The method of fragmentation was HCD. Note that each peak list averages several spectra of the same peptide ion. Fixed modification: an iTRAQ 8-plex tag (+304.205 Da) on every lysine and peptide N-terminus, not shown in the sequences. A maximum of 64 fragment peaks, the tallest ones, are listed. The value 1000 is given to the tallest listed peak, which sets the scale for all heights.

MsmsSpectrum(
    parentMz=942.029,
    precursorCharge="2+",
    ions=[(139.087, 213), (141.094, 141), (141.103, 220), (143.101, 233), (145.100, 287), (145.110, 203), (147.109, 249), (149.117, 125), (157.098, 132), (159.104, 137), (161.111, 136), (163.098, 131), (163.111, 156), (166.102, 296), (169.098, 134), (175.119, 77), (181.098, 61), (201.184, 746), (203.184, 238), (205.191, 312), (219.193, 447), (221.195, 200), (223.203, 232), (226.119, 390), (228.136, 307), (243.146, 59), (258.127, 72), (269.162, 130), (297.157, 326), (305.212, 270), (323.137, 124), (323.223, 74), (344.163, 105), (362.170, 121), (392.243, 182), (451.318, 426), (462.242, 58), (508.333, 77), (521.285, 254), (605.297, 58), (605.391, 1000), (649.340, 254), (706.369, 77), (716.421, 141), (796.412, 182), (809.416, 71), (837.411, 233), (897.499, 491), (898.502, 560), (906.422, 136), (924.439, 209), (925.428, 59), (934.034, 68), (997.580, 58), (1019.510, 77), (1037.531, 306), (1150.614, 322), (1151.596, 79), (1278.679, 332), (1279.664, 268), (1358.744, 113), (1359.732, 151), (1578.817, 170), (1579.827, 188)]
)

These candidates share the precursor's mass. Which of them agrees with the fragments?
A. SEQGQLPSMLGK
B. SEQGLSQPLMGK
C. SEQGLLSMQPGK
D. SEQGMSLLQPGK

The answer is D. A count of matched b and y ions gives 6 for A, 6 for B, 9 for C and 12 for D.

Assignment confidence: 99%
Identified fragments:
305.212 → intact tag
392.243 → b1
451.318 → y1
508.333 → y2
521.285 → b2
605.391 → y3
649.340 → b3
706.369 → b4
716.421 → y4-17
809.416 → a5
837.411 → b5
906.422 → b6-18
924.439 → b6
925.428 → b6 13C
1019.510 → b7-18
1037.531 → b7
1150.614 → b8
1278.679 → b9
1279.664 → b9 13C